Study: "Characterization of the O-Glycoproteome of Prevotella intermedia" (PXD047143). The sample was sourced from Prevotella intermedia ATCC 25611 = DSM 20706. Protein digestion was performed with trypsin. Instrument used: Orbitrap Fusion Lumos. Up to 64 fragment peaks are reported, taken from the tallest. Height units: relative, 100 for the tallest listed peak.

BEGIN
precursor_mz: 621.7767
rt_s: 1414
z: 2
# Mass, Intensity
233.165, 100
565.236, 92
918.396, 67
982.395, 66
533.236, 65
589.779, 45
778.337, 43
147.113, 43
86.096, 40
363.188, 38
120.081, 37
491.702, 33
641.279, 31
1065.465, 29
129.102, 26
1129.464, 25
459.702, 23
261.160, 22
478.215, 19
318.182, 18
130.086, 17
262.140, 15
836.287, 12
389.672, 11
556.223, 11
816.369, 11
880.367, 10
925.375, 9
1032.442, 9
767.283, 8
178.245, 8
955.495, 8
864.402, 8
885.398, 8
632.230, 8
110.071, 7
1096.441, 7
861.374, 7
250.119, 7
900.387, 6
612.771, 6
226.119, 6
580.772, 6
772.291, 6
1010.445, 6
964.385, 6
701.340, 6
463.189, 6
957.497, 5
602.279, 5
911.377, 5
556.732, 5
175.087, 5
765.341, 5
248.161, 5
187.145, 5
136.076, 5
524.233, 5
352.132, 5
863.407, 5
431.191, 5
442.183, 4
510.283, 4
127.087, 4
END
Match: IFGM(ox)HYDTDK
Conf.: 0.99
Molecular formula: C55H79N13O18S
Calculated mass: 1241.5387 Da
Precursor neutral mass: 1241.539 Da
Peaks accounted for: 233.165 [a(2)]; 565.236 [y(9) 2+]; 918.396 [y(8)-CH4SO]; 982.395 [y(8)]; 533.236 [y(9)-CH4SO 2+]; 589.779 [precursor-CH4SO 2+]; 778.337 [y(6)]; 147.113 [y(1)]; 86.096 [imm. L/I]; 363.188 [y(3)]; 120.081 [imm. F]; 491.702 [y(8) 2+]; 641.279 [y(5)]; 1065.465 [y(9)-CH4SO]; 129.102 [y(1)-H2O]; 1129.464 [y(9)]; 459.702 [y(8)-CH4SO 2+]; 261.160 [b(2)]; 478.215 [y(4)]; 318.182 [b(3)]; 130.086 [y(1)-NH3]; 262.140 [y(2)]; 389.672 [y(6) 2+]; 816.369 [b(7)-CH4SO]; 880.367 [b(7)]; 925.375 [y(7)]; 1032.442 [b(9)-CH4SO]; 110.071 [imm. H]; 1096.441 [b(9)]; 861.374 [y(7)-CH4SO]; 612.771 [precursor-H2O 2+]; 964.385 [y(8)-H2O]; 701.340 [b(6)-CH4SO]; 463.189 [y(7) 2+]; 602.279 [b(5)]; 765.341 [b(6)]; 136.076 [imm. Y]; 352.132 [internal FGM(ox)]; 431.191 [y(7)-CH4SO 2+]